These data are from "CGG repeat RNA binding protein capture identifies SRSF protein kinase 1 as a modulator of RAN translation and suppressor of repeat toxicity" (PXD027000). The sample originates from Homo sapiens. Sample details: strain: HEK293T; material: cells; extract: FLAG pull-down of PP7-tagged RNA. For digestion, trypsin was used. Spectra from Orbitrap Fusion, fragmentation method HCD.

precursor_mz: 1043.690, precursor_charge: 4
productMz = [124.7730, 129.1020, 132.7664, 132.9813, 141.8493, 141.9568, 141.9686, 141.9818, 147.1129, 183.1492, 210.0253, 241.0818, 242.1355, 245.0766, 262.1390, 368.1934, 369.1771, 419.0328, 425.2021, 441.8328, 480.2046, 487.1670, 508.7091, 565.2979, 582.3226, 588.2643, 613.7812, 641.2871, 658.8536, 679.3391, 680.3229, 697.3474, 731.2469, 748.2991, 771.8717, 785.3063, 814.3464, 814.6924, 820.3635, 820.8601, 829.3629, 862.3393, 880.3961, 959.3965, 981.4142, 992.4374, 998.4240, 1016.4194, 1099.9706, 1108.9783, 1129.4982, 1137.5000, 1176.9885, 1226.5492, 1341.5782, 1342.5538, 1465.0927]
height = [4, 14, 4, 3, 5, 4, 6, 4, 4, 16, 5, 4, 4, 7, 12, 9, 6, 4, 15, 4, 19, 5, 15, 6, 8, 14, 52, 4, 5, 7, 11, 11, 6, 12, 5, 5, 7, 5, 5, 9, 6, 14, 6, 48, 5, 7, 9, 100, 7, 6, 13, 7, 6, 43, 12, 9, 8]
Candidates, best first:
  QEKPVN[Deamidated]GEDKGDSGVDTQNSEGNADEEDPLGPNC[Carbamidomethyl]YYDK: 85%
Modifications: deamidation on N6 and carbamidomethylation on C34; Calculated mass: 4170.7356 Da; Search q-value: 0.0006; Source protein: Protein LSM14 homolog A (LSM14A, Q8ND56); Location: 328-365; Protein's organism: Homo sapiens; Stretches of unproven order: Q1-P4, G7-D9, K10-E27
Peak labels: 129.1020 is y1-H2O, 147.1129 is y1, 241.0818 is b2-NH3, 242.1355 is b4++, 245.0766 is int. ED, 262.1390 is y2, 368.1934 is b3-H2O, 369.1771 is b3-NH3, 425.2021 is y3, 480.2046 is y7++, 487.1670 is int. C[Carbamidomethyl]YY, 508.7091 is y8++, 565.2979 is b5-NH3, 582.3226 is b5, 588.2643 is y4, 613.7812 is y10++, 641.2871 is b12-NH3++, 679.3391 is b6-H2O, 680.3229 is b6-NH3, 697.3474 is b6, 748.2991 is y5, 820.3635 is b16-NH3++, 820.8601 is b16-NH3++ 13C, 862.3393 is y6, 959.3965 is y7, 981.4142 is b9-NH3, 998.4240 is b9, 1016.4194 is y8, 1099.9706 is b21-NH3++, 1129.4982 is y9, 1226.5492 is y10, 1341.5782 is y11, 1342.5538 is b37+++, 1465.0927 is b28-NH3++